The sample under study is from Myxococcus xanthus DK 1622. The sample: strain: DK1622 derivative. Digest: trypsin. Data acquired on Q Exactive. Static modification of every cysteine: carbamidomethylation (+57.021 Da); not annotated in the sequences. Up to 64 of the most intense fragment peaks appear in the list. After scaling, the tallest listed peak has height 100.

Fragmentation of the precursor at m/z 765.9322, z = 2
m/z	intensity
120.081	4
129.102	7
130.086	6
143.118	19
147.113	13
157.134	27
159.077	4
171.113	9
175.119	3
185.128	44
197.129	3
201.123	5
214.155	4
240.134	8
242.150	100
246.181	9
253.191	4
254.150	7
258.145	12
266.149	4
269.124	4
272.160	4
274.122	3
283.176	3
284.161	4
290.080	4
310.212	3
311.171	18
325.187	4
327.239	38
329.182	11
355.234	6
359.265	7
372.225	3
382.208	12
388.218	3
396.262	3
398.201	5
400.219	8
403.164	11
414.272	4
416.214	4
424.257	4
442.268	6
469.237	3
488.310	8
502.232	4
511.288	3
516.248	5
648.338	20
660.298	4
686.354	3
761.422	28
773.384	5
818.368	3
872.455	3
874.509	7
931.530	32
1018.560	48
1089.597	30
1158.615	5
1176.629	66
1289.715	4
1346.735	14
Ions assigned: {"147.113": "y1", "246.181": "y2", "359.265": "y3", "488.310": "y4", "648.338": "y5", "761.422": "y6", "874.509": "y7", "931.530": "y8", "1018.560": "y9", "1089.597": "y10", "1176.629": "y11", "1289.715": "y12", "1346.735": "y13", "185.128": "b2", "242.150": "b3", "355.234": "b4", "442.268": "b5", "129.102": "y1-H2O", "130.086": "y1-NH3", "1158.615": "y11-H2O", "424.257": "b5-H2O", "157.134": "a2", "214.155": "a3", "327.239": "a4", "414.272": "a5", "143.118": "internal GL-CO", "159.077": "internal SA", "171.113": "internal GL", "201.123": "internal LS", "240.134": "internal GLS-H2O", "254.150": "internal LSA-H2O", "258.145": "internal GLS", "272.160": "internal LSA", "274.122": "internal LC", "290.080": "internal CE", "329.182": "internal AGLS", "403.164": "internal LCE", "502.232": "internal CELV", "516.248": "internal ILCE"}
Interpretation: LAGLSASGILCELVK
Estimated confidence: very strong, 99%
Runners-up: none in contention
PTMs: only the fixed ones; Monoisotopic mass: 1529.8487 Da; Precursor mass error: +0.7 ppm; Share of listed intensity explained: 84%; Backbone bonds with an ion: 13 of 14; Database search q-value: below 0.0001; Order not fixed by the main ion series: L1-A2